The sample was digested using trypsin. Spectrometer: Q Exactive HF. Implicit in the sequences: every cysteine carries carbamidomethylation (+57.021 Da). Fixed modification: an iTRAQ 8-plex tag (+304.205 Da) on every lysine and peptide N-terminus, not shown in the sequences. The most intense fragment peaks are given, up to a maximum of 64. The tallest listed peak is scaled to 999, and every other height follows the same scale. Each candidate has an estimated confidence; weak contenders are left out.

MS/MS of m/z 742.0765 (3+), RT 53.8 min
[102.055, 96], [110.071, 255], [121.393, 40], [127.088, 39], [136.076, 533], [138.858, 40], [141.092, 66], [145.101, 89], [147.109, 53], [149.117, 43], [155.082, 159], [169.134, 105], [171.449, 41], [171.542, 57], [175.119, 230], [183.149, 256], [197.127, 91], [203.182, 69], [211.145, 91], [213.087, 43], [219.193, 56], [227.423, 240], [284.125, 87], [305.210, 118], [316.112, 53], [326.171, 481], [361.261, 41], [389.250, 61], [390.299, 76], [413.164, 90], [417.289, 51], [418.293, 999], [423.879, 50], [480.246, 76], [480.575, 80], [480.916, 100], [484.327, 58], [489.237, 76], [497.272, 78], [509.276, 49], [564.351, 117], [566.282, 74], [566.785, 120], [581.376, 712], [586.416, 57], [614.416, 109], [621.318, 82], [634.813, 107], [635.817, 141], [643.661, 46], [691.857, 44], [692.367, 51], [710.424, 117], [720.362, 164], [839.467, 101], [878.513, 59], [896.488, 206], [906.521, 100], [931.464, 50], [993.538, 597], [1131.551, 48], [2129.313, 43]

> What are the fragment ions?
175.12 (y1) | 484.33 (y4) | 581.38 (y5) | 710.42 (y6) | 839.47 (y7) | 896.49 (y8) | 993.54 (y9) | 497.27 (y9(2+)) | 418.29 (b1) | 614.42 (b3) | 906.52 (b5) | 564.35 (y5-17) | 390.30 (a1) | 586.42 (a3) | 127.09 (PG-28 internal) | 155.08 (PG internal) | 169.13 (PV-28 internal) | 183.15 (PL-28 internal) | 197.13 (PV internal) | 211.15 (PL internal) | 213.09 (DP internal) | 284.13 (PGE internal) | 316.11 (GEE internal) | 326.17 (PVE internal) | 413.16 (PGEE internal) | 480.25 (PLDPG internal) | 489.24 (PVEY internal) | 102.06 (E immonium) | 136.08 (Y immonium) | 305.21 (tag ion)

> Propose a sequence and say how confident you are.
LPVEYPLDPGEEPPIVR, probability 99%